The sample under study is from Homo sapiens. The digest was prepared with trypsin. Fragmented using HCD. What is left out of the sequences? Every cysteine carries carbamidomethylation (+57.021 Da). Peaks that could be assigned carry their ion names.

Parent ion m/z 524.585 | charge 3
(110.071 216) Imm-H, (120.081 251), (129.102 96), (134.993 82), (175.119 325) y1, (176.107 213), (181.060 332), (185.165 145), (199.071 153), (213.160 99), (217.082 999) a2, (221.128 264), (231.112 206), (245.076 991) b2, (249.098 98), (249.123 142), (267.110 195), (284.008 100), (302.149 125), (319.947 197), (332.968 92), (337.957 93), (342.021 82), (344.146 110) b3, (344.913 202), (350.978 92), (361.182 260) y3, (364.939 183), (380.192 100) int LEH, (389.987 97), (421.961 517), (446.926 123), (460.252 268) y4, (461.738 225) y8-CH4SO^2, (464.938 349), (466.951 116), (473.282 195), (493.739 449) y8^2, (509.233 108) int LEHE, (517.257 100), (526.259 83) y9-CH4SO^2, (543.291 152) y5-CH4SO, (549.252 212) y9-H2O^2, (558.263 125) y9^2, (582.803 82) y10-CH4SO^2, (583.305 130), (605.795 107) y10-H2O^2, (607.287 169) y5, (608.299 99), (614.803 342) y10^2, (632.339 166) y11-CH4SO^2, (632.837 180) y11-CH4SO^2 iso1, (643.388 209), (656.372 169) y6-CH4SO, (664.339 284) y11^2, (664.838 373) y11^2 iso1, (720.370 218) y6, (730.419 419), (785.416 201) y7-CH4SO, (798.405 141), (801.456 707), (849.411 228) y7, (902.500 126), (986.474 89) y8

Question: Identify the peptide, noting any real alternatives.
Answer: DEVLEHELM[Oxidation]VADR - 99%

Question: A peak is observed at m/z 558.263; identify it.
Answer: m/z 558.263 is labelled y9^2, which refers to the last 9 residues (EHELMVADR), charge 2+.

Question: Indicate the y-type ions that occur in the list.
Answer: y1, y3, y4, y5, y6, y7, y8, y9, y10 and y11.

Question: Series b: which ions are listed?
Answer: b2 and b3.